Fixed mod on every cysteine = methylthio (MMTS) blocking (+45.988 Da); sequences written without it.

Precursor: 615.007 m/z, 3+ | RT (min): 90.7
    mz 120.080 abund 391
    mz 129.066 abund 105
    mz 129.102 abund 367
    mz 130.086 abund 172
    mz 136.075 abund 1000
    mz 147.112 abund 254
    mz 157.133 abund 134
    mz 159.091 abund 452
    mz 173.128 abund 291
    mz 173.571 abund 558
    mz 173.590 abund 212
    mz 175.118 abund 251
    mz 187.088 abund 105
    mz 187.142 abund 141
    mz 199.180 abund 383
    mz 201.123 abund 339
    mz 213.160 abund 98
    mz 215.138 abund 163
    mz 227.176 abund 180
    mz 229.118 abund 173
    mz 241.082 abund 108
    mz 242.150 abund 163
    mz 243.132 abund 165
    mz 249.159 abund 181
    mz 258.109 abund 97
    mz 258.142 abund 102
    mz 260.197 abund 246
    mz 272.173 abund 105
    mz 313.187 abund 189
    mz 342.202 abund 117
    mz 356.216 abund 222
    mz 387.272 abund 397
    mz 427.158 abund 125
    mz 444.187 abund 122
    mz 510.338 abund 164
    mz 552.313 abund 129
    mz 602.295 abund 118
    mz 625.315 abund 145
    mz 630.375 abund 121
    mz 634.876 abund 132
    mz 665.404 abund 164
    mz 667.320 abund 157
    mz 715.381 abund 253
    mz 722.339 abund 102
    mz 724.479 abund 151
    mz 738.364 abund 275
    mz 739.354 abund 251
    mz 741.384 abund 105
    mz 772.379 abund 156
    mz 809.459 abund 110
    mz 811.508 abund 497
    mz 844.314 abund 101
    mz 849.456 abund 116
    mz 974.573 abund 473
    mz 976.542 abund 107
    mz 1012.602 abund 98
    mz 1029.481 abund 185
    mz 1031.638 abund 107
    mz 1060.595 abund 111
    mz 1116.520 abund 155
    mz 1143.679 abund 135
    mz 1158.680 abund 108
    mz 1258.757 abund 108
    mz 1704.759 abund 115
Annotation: 147.112 is y1 +K, 260.197 is y2 +L, 187.142 is y3^2+ +L, 510.338 is y4 +H, 724.479 is y6 +TI, 811.508 is y7 +S, 974.573 is y8 +Y, 1158.680 is y10 +AI, 258.109 is b2 +QE, 444.187 is b3 +W, 129.102 is y1-18, 130.086 is y1-17, 634.876 is y11-18^2+, 849.456 is y14-17^2+, 241.082 is b2-17, 427.158 is b3-17, 667.320 is b5-18, 738.364 is b6-18, 739.354 is b6-17, 313.187 is int(IQA), 136.075 is imm(Y), 159.091 is imm(W)
Proposed peptide: QEWIQAIYSTIHLLK
Confidence in the match: secure
Modified residues: none; Molecular formula: C87H135N21O23; Theoretical neutral mass: 1842.0040 Da; Matched intensity: 43%; Bond coverage: 10 of 14; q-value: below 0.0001; Species: Mus musculus; Order not shown by the fragments: Q1-E2, I4-Q5, A6-I7, T10-I11

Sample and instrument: Sample: Mus musculus. Sample details: material: lacrimal gland; strain: NOR/LtJ (NOD-derived); health: Sjögren's disease model (dry eye); time: 38 weeks of age; extract: urea lysate, S-Trap tryptic digest. The proteins underwent trypsin digestion. Instrument used: Orbitrap Fusion ETD. Fragmentation used: HCD.